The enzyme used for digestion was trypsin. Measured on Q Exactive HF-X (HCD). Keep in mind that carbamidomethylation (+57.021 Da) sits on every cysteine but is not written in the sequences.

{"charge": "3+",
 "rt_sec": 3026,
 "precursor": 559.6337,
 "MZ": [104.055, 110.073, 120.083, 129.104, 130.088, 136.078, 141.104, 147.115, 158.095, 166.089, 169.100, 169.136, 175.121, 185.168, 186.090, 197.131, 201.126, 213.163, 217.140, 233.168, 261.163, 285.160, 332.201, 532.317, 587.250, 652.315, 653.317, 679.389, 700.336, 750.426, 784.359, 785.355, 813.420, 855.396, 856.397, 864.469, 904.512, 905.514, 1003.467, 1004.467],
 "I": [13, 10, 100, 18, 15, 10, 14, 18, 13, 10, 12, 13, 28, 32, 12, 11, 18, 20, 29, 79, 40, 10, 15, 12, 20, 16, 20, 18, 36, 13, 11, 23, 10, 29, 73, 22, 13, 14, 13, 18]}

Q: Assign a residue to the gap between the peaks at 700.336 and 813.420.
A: The interval measures 113.084 and matches leucine or isoleucine (L/I), residue mass 113.084.

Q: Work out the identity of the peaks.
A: 147.115 -> y1, 532.317 -> y5, 679.389 -> y6, 750.426 -> y7, 864.469 -> y8, 587.250 -> b5, 700.336 -> b6, 813.420 -> b7, 129.104 -> y1-H2O, 130.088 -> y1-NH3, 201.126 -> y4-NH3++, 120.083 -> immonium F

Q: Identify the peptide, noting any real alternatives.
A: ERN[+0.9840]GELLNAFNTGLK, 95%

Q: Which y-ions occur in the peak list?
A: y1, y5, y6, y7 and y8.

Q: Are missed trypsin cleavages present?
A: 1 left uncut: after R2.

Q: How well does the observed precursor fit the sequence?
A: Using the theoretical m/z of 559.6249, one obtains an error of +15.7 ppm.

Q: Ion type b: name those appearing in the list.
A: b5, b6 and b7.